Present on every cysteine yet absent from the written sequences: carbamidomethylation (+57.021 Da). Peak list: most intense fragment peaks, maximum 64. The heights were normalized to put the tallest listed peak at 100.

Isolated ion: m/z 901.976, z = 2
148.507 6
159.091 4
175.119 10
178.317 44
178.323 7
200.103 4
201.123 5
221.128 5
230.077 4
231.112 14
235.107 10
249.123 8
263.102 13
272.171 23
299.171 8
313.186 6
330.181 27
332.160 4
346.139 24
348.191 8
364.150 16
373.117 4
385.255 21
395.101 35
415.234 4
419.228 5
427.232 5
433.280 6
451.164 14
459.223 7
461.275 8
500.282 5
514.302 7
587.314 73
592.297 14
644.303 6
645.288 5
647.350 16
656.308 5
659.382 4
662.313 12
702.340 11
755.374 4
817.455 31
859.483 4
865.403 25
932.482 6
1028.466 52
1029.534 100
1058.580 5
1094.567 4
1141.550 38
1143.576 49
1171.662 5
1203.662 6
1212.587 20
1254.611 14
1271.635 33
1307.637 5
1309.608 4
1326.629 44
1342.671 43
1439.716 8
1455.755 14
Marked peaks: 175.12: y1 | 200.10: internal AQ | 201.12: internal TV | 221.13: a2 | 231.11: b2-H2O | 235.11: internal FD-CO | 249.12: b2 | 263.10: internal FD | 272.17: y2 | 313.19: internal LAQ | 330.18: b3-H2O | 348.19: b3 | 385.26: y3 | 427.23: internal LAQN | 433.28: a4 | 461.28: b4 | 500.28: y4 | 514.30: b5-H2O | 645.29: internal PDGIFD | 647.35: y5 | 817.46: y7 | 932.48: y8 | 1029.53: y9 | 1143.58: y10 | 1254.61: y11-NH3 | 1271.64: y11 | 1342.67: y12 | 1455.76: y13
Proposed sequence: FTVLAQNPDGIFDIPR
How sure: 99%
PTMs: none | Molecular formula: C83H127N21O24 | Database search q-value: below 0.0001 | Precursor neutral mass: 1801.937 Da | Order not shown by the fragments: F1-T2, G10-I11

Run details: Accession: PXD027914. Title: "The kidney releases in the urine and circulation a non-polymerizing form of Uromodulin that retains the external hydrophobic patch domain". Experimental condition: organism: Homo sapiens; method: Orbitrap Fusion Lumos, trypsin digest, EThcD. Proteolysis was carried out with trypsin. Dissociation method: HCD.